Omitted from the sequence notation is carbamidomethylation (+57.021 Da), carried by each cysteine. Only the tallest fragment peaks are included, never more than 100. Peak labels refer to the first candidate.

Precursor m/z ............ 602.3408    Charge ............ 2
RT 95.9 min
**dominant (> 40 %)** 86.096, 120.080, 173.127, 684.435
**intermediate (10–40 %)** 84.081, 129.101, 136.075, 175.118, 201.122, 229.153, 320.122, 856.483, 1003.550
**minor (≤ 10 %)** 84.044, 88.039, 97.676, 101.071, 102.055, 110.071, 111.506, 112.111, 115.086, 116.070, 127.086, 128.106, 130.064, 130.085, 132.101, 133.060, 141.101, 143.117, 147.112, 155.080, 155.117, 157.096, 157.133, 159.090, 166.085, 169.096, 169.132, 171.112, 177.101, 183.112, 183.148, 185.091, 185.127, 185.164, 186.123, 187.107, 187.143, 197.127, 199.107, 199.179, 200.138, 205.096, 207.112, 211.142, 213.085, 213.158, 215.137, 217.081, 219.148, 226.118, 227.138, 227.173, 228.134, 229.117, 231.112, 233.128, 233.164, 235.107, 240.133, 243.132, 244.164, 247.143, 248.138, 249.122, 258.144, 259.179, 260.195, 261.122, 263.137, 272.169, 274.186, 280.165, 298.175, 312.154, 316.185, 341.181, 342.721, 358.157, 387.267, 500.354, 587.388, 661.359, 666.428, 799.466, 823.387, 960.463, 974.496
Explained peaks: L/I immonium 86.096; D immonium 88.039; F immonium 120.080; internal PS-CO 157.096; a2 173.127; y1 175.118; internal FG-CO 177.101; b2-H2O 183.112; internal PS 185.091; internal LV-CO 185.164; internal LL-CO 199.179; b2 201.122; internal FG 205.096; internal DP 213.085; internal LV 213.158; internal VF-CO 219.148; internal LL 227.173; internal VF 247.143; y2 274.186; internal PSL-H2O 280.165; internal PSL 298.175; internal FGD 320.122; y6^2 342.721; y3 387.267; y4 500.354; y5 587.388; y6-H2O 666.428; y6 684.435; y7 799.466; y8 856.483; y9 1003.550
Call: TVFGDPSLLVR [99%]
Mods: none
Molecular formula: C55H90N14O16
Calculated monoisotopic mass: 1202.6659 Da
Matched intensity: 66%
Bond coverage: 9 of 10
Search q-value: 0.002
Measured neutral mass: 1202.667 Da
Termini: one end was not made by the enzyme

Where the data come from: Digest: trypsin. Mass spectrometer: Q Exactive Plus. Fragmentation method: HCD.